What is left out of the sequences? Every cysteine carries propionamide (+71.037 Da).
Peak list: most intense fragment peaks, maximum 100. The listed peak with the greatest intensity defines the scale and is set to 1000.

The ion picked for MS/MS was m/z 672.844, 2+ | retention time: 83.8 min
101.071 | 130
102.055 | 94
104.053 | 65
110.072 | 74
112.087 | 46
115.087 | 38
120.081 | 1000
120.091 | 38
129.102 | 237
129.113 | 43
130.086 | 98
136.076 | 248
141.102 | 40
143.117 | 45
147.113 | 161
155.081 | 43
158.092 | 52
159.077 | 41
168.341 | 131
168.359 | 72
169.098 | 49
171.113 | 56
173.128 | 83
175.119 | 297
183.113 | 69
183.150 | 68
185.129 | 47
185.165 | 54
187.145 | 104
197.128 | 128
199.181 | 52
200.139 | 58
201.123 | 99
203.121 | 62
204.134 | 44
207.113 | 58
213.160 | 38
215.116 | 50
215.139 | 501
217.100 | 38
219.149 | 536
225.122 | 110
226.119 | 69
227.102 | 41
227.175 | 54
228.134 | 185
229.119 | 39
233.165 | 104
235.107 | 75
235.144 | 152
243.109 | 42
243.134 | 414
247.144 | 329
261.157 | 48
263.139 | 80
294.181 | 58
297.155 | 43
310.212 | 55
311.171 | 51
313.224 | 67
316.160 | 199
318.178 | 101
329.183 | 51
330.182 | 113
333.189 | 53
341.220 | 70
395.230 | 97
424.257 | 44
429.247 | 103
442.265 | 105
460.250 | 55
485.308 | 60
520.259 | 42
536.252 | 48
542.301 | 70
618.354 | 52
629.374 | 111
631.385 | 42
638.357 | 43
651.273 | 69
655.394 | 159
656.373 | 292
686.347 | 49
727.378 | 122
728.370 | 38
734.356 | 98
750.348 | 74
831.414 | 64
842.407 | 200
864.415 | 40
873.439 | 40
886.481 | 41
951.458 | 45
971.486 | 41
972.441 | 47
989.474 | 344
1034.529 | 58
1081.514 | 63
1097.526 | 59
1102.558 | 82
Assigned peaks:
* 147.113 = y1 +K
* 294.181 = y2 +F
* 395.230 = y3 +T
* 542.301 = y4 +F
* 727.378 = y6 +AN
* 842.407 = y7 +D
* 989.474 = y8 +F
* 1102.558 = y9 +I
* 243.134 = b2 +EL
* 129.102 = y1-H2O
* 130.086 = y1-NH3
* 972.441 = y8-NH3
* 225.122 = b2-H2O
* 102.055 = a1
* 215.139 = a2
* 120.081 = imm F
Candidates, best first:
* ELIFDANFTFK	99%
Calculated mass: 1343.6762 Da
Intensity explained: 34%
Backbone bonds with an ion: 8 of 10
Protein match: Arsenite methyltransferase (AS3MT, A0A3Q1N140)
Species: Bos taurus
Neutral mass: 1343.673 Da
Order taken from the database: E1-L2, A6-N7

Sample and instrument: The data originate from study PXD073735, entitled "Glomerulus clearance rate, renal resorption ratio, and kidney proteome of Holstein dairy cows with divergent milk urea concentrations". In terms of species, the sample is from Bos taurus. Recorded for this sample: strain: German Holstein; material: kidney cortex and medulla; medium: total mixed ration, 15% crude protein. Proteins were subjected to digestion with trypsin. The data come from Q Exactive HF.